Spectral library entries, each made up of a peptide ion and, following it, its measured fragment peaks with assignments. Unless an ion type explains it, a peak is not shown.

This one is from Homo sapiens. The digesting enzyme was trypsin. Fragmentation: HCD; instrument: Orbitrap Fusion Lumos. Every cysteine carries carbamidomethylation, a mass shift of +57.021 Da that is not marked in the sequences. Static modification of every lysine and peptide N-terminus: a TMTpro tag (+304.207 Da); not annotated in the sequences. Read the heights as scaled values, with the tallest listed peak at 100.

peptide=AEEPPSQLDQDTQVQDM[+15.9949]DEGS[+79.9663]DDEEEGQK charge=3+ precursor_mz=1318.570
228.134; 3 "internal QV"
230.113; 4 "internal TQ"
244.092; 7 "internal DQ"
263.069; 3 "internal DM[+15.9949]"
305.214; 7 "intact tag"
327.129; 5 "internal QDT-H2O"
345.140; 3 "internal QDT"
376.251; 14 "b1"
378.096; 3 "internal DM[+15.9949]D"
410.203; 6 "internal PPSQ"
451.320; 42 "y1"
477.298; 3 "a2"
505.294; 24 "b2"
523.286; 4 "internal PPSQL"
562.351; 3 "y2-NH3"
579.378; 8 "y2"
606.341; 11 "a3"
634.336; 100 "b3"
636.399; 43 "y3"
638.313; 10 "internal PPSQLD"
731.388; 18 "b4"
747.431; 6 "y4-H2O"
765.441; 22 "y4"
876.472; 4 "y5-H2O"
894.484; 13 "y5"
897.462; 4 "b6-H2O"
915.472; 10 "b6"
1005.514; 3 "y6-H2O"
1006.514; 4 "y6-H2O 13C"
1015.534; 3 "a7"
1023.526; 10 "y6"
1025.522; 10 "b7-H2O"
1043.530; 19 "b7"
1138.552; 9 "y7"
1156.615; 17 "b8"
1253.584; 3 "y8"
1271.640; 12 "b9"
1272.644; 15 "b9 13C"
1322.600; 4 "y9-H3PO4"
1379.621; 14 "y10-H3PO4"
1399.699; 5 "b10"
1514.725; 6 "b11"
1515.726; 7 "b11 13C"
1623.689; 4 "y12-H3PO4"
1743.832; 3 "b13"
1744.831; 5 "b13 13C"
Assignment confidence: 99%

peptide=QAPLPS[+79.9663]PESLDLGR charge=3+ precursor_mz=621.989
175.118; 6 "y1"
265.057; 26 "internal PS[+79.9663]"
305.213; 7 "intact tag"
345.223; 26 "y3"
433.272; 39 "b1"
443.734; 7 "y8 2+"
460.250; 12 "y4"
476.314; 6 "a2"
504.309; 100 "b2"
526.771; 5 "y10-H3PO4 2+"
573.333; 9 "y5"
575.759; 11 "y10 2+"
601.362; 16 "b3"
660.366; 32 "y6"
686.451; 41 "a4"
714.445; 91 "b4"
789.408; 17 "y7"
886.460; 43 "y8"
955.483; 8 "y9-H3PO4"
1052.534; 40 "y10-H3PO4"
Assignment confidence: 99%